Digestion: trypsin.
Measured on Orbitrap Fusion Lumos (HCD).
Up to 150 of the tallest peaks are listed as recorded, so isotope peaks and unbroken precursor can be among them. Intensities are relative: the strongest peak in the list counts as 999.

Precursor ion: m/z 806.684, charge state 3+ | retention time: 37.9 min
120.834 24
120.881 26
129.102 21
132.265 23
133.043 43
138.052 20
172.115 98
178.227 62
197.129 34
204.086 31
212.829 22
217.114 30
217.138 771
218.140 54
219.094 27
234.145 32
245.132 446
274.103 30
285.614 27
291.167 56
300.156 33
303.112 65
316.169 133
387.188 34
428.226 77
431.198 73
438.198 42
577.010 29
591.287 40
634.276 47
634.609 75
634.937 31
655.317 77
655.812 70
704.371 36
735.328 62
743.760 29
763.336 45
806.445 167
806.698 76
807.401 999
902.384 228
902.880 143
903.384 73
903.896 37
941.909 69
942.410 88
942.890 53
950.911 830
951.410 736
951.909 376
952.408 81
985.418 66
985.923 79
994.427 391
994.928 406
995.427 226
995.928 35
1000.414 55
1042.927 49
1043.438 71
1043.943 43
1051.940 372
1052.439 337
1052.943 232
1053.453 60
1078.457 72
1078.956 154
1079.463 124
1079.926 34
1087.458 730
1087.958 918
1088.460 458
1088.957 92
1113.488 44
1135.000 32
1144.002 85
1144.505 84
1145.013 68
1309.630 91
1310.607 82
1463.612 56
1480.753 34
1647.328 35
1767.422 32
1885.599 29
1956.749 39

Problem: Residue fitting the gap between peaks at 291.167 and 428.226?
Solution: Peak-to-peak difference 137.059; matches histidine (H), residue mass 137.059.

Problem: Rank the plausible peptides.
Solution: {"MLADSPPQDHSC[+57.0215]C[+57.0215]SGALYHGSK": "high, 99%"}

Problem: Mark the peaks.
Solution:
y2	234.145
y3	291.167
y4	428.226
y5	591.287
y6	704.371
y13	1463.612
y16++	902.384
y17++	950.911
y18++	994.427
y19++	1051.940
y20++	1087.458
y21++	1144.002
b2	245.132
b3	316.169
b4	431.198
y1-H2O	129.102
y17-H2O++	941.909
y18-H2O++	985.418
y19-H2O++	1042.927
y20-H2O++	1078.457
y20-NH3++	1078.956
y21-H2O++	1135.000
a2	217.138
ADS internal	274.103
LAD internal	300.156
LADS internal	387.188
PPQD internal	438.198
imm C(cam)	133.043
a2 iso1	218.140
y16++ iso1	902.880
y16++ iso2	903.384
y17-H2O++ iso1	942.410
y17++ iso1	951.410
y17++ iso2	951.909
y17++ iso3	952.408
y18-H2O++ iso1	985.923
y18++ iso1	994.928
y18++ iso2	995.427
y18++ iso3	995.928
y19++ iso1	1052.439
y19++ iso2	1052.943
y19++ iso3	1053.453
y20-NH3++ iso1	1079.463
y20++ iso1	1087.958
y20++ iso2	1088.460
y20++ iso3	1088.957
y21++ iso1	1144.505
y21++ iso2	1145.013

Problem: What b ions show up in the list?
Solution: b2, b3 and b4.

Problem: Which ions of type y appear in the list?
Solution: y2, y3, y4, y5, y6, y13, y16, y17, y18, y19, y20 and y21.

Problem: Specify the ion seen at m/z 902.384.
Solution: You are looking at y16++ at m/z 902.384, which corresponds to the last 16 residues (PQDHSCCSGALYHGSK), charge 2+.